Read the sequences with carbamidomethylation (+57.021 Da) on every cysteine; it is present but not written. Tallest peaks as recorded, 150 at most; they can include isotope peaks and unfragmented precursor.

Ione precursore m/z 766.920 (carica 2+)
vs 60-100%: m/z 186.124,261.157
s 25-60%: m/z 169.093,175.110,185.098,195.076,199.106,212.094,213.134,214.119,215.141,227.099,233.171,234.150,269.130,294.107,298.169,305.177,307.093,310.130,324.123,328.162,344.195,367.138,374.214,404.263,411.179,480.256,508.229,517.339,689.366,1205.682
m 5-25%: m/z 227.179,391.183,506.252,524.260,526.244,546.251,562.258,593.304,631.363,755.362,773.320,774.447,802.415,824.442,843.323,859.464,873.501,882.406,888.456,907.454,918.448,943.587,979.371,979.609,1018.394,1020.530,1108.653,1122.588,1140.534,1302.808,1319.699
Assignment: NVNPETTLFLVASK, 90%
Elemental formula: C69H113N17O22
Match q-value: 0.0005
Protein: Glucose-6-phosphate isomerase (pgi, A6TGT4)
Residues: 195-208
Organism: Klebsiella pneumoniae
Measured neutral mass: 1531.825 Da
Order taken from the database: N1-V2, P4-F9, L10-V11, S13-K14
Ions assigned: 186.124 (a2), 328.162 (b3), 234.150 (y2), 214.119 (b2), 517.339 (y5), 305.177 (y3), 1205.682 (y11), 1319.699 (y12)

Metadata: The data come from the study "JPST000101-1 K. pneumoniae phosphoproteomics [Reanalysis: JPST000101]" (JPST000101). The sample was obtained from Klebsiella pneumoniae. The sample: extract: phosphopeptide enrichment. Digestion protease: trypsin. Analysis was carried out on TripleTOF 5600.